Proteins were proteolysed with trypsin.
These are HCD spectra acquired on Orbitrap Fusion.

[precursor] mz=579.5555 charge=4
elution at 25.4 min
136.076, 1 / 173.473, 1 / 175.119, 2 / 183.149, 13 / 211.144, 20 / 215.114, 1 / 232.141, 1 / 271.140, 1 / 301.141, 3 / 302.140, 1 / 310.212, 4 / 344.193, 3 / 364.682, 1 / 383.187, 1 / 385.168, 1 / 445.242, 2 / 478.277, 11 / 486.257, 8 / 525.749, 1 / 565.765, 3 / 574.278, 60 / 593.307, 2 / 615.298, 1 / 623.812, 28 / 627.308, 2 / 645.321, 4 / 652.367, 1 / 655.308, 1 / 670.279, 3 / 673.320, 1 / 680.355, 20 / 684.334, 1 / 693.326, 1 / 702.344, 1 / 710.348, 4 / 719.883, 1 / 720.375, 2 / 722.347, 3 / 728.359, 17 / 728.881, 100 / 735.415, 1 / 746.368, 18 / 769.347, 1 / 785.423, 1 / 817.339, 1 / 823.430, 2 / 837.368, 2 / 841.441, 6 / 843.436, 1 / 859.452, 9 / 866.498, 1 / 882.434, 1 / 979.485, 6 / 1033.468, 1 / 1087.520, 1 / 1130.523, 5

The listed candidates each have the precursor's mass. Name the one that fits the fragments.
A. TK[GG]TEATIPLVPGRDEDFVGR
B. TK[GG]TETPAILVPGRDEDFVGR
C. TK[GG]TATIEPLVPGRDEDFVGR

It is A, TK[GG]TEATIPLVPGRDEDFVGR.

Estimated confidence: almost certain
Annotation: 728.88 y13 2+ | 574.28 b4 | 623.81 y11 2+ | 680.36 y12 2+ | 211.14 internal IP | 746.37 b6 | 728.36 b6-H2O | 183.15 internal IP-CO | 478.28 y4 | 859.45 b7 | 486.26 y13 3+ | 841.44 b7-H2O | 1130.52 y10-NH3 | 310.21 internal PLV | 645.32 b5 | 565.77 y10-NH3 2+ | 670.28 internal PGRDED | 344.19 b2 | 722.35 y6 | 175.12 y1 | 445.24 b3 | 720.38 y13-NH3 2+ | 627.31 b5-H2O | 837.37 y7 | 593.31 y5 | 364.68 b6-H2O 2+ | 615.30 y11-NH3 2+ | 383.19 y10 3+ | 525.75 y9 2+ | 785.42 y14 2+ | 719.88 y13-H2O 2+ | 232.14 y2 | 1033.47 y9-NH3 | 215.11 y2-NH3